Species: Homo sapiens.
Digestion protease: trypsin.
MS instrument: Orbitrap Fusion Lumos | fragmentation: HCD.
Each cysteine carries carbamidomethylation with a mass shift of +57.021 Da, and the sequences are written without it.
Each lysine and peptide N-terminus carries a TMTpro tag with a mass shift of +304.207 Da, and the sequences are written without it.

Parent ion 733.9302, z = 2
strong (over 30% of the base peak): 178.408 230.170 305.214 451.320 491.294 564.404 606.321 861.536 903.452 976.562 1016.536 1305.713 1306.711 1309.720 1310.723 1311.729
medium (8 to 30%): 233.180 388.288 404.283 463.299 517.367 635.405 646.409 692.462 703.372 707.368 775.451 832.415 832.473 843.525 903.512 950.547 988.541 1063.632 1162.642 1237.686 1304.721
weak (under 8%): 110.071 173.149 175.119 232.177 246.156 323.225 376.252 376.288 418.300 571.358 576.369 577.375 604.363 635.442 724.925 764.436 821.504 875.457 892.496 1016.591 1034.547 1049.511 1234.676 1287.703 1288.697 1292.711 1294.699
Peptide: WDEPAIK
Confidence in the match: more likely than not
Runners-up: WDPEAIK [less likely]
These differ by one swap of neighbours.
Precursor neutral mass: 1465.846 Da
Fragment annotation (first sequence):
mz,ion
451.320,y1
606.321,b2
1016.536,b6
903.452,b5
861.536,y5
564.404,y2
305.214,whole tag
976.562,y6
491.294,b1
843.525,y5-H2O
463.299,a1
707.368,a3
988.541,a6
832.415,b4
635.442,y3
875.457,a5
724.925,precursor-H2O^2